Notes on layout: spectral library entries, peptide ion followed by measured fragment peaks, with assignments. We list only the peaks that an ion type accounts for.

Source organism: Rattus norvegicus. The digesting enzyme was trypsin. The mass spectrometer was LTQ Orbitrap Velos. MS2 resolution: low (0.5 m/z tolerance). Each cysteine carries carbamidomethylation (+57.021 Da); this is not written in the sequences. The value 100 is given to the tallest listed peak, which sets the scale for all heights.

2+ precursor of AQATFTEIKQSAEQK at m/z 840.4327
501.30: 12 <b5-H2O>, 562.36: 32 <y5>
563.49: 15 <y5 13C>, 690.28: 20 <y6>
705.52: 15 <y12(2+)>, 741.29: 100 <y13(2+)>
805.40: 34 <y14(2+)>, 818.54: 75 <y7>
819.34: 20 <y7 13C>, 831.76: 41 <precursor-H2O(2+)>
862.49: 32 <b8>, 914.57: 12 <y8-NH3>
931.55: 58 <y8>, 932.53: 15 <y8 13C>
1060.55: 23 <y9>, 1118.67: 13 <b10>
1119.85: 11 <b10 13C>, 1161.69: 67 <y10>
1162.73: 37 <y10 13C>, 1258.69: 11 <b12-H2O>
1308.73: 28 <y11>, 1309.56: 23 <y11 13C>
1388.80: 11 <b13-NH3>, 1405.66: 23 <b13>
1406.68: 11 <b13 13C>
Probability correct: 99%

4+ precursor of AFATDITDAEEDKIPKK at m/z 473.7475
218.96: 4 <b2>, 425.37: 12 <y11(3+)>
506.26: 7 <b5>, 529.24: 9 <y9(2+) or y14-H2O(3+)>
558.77: 100 <y15(3+)>, 587.04: 15 <y10(2+)>
619.35: 3 <b6>, 637.52: 11 <y11(2+)>
751.52: 15 <y13(2+)>
Probability correct: 99%

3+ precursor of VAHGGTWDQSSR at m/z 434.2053
262.17: 12 <y2>, 296.77: 22 <y5(2+)>
349.10: 20 <y3>, 355.14: 10 <b7(2+)>
412.87: 49 <b8(2+)>, 422.46: 100 <b5>
477.09: 52 <y4 or b9(2+)>, 523.26: 4 <b6>
592.34: 13 <y5>, 709.36: 15 <b7>
824.36: 4 <b8>
Probability correct: 99%